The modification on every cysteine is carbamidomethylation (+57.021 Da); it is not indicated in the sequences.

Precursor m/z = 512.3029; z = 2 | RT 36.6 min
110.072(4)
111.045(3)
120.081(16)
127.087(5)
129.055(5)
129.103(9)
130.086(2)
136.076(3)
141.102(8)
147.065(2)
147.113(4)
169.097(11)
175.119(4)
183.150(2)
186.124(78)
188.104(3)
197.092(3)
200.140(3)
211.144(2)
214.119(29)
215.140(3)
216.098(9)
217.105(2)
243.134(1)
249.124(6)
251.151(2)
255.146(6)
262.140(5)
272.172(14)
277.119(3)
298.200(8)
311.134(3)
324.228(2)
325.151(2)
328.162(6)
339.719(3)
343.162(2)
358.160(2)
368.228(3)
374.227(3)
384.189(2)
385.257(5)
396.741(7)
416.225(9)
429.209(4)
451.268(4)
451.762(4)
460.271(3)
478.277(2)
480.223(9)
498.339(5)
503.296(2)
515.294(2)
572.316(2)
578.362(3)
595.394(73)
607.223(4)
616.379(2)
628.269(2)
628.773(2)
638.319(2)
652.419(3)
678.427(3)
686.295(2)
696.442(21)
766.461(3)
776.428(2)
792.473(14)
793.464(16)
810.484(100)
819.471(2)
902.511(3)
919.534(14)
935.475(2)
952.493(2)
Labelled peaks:
175.119  y1
272.172  y2
385.257  y3
498.339  y4
595.394  y5
298.200  y5^2
696.442  y6
810.484  y7
214.119  b2
328.162  b3
429.209  b4
255.146  y2-NH3
368.228  y3-NH3
578.362  y5-NH3
678.427  y6-H2O
339.719  y6-H2O^2
792.473  y7-H2O
793.464  y7-NH3
396.741  y7-H2O^2
197.092  b2-NH3
311.134  b3-NH3
186.124  a2
503.296  parent-H2O^2
183.150  internal PI-CO
188.104  internal NT-CO
211.144  internal PI
216.098  internal NT
324.228  internal PIL
Top hit: NVNTPILPR
Confidence: 0.99
Next best: none close
Mods: none | Chemical formula: C45H78N14O13 | Matched intensity: 70% | Organism: Homo sapiens | Measured neutral mass: 1022.591 Da

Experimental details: The sample material stems from Homo sapiens. The fragments were produced by HCD.